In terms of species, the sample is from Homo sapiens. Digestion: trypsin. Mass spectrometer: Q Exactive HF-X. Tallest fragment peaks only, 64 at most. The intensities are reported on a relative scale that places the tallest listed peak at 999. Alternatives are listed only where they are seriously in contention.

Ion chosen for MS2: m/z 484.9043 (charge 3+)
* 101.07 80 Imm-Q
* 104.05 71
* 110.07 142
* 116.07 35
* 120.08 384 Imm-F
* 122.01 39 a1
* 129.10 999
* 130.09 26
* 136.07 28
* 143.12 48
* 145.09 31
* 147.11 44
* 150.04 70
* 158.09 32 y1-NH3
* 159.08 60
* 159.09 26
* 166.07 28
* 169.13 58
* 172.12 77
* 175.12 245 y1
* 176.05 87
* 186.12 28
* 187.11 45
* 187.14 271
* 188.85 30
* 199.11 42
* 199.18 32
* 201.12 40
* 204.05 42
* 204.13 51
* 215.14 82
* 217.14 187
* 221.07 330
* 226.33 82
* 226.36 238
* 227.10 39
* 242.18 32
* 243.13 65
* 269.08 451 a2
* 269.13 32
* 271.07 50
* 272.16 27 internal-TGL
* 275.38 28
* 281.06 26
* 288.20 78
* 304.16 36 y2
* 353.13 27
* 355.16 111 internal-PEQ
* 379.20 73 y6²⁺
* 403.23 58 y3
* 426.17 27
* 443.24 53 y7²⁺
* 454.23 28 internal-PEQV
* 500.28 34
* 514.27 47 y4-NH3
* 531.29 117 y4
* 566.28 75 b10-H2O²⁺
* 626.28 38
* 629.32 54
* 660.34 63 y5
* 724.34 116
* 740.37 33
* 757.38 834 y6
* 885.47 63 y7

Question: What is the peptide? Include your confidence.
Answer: C[Methylthio]FTGLKPEQVER - very strong, 99%

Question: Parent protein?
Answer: Aspartate aminotransferase, mitochondrial (GOT2, P00505), residues 382 to 393.

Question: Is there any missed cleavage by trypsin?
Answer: Missed sites: 0.

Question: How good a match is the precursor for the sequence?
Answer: m/z (calc) = 484.9040; error = +0.7 ppm.